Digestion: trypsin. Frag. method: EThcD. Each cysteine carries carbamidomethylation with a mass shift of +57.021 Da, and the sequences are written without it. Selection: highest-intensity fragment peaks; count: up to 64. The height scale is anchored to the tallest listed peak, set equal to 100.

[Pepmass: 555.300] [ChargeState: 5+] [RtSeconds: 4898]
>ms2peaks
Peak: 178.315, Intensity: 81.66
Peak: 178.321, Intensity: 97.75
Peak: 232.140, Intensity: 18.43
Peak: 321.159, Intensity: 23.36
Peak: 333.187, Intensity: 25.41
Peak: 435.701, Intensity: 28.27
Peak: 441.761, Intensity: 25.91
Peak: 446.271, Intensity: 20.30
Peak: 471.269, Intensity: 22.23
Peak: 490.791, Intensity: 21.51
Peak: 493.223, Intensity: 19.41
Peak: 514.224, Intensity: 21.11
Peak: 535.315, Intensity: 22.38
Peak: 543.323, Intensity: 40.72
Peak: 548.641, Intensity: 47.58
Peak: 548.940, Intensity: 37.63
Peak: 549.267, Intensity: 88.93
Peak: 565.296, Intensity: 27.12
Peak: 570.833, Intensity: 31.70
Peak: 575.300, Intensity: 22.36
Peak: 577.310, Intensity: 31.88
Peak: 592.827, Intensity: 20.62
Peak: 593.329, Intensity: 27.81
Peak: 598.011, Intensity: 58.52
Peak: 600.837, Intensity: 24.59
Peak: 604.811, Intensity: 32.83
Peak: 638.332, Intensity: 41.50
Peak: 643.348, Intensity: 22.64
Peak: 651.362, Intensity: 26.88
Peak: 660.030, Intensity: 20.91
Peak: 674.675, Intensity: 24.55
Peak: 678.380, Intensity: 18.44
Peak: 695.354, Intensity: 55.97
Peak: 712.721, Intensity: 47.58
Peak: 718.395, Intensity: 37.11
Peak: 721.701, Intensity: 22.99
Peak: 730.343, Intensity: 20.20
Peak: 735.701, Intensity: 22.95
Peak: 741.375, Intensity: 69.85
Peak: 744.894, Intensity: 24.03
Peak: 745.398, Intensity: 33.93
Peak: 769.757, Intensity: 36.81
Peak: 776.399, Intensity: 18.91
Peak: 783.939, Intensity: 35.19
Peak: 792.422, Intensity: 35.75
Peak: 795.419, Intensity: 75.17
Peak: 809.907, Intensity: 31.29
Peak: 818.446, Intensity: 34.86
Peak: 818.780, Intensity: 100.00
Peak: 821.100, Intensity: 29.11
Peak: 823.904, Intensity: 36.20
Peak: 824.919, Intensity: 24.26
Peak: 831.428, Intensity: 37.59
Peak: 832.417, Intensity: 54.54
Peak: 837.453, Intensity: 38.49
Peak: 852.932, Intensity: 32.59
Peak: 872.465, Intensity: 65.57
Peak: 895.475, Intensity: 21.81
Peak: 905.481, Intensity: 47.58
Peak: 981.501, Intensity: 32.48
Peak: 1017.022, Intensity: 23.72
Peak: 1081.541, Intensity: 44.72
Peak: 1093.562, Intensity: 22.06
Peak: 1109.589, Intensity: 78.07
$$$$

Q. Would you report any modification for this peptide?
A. The answer is yes: oxidation on M2.

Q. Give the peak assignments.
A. 543.32 [y_9 2+], 600.84 [y_10 2+], 651.36 [y_11 2+], 471.27 [z_8 2+], 535.32 [z_9 2+], 592.83 [z_10 2+], 643.35 [z_11 2+], 783.94 [z_14 2+], 598.01 [z_16 3+], 660.03 [z_18 3+], 712.72 [z_20 3+], 818.45 [z_23 3+], 837.45 [z_24 3+], 321.16 [c_3], 638.33 [c_6], 695.35 [c_7], 744.89 [c_15 2+], 795.42 [c_16 2+], 852.93 [c_17 2+], 981.50 [c_19 2+], 1017.02 [c_20 2+], 1081.54 [c_21 2+], 872.47 [c_25 3+], 593.33 [z_10 2+ iso1], 745.40 [c_15 2+ iso1], 818.78 [z_23 3+ iso1]

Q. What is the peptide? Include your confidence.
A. VM[Oxidation]GFIGGTADKPAPITDKEAEAILRR (firm, 99%)

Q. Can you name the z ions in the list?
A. z8, z9, z10, z11, z14, z16, z18, z20, z23 and z24.

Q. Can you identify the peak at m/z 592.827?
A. The signal at m/z 592.827 corresponds to z_10 2+, namely the last 10 residues (DKEAEAILRR), charge 2+.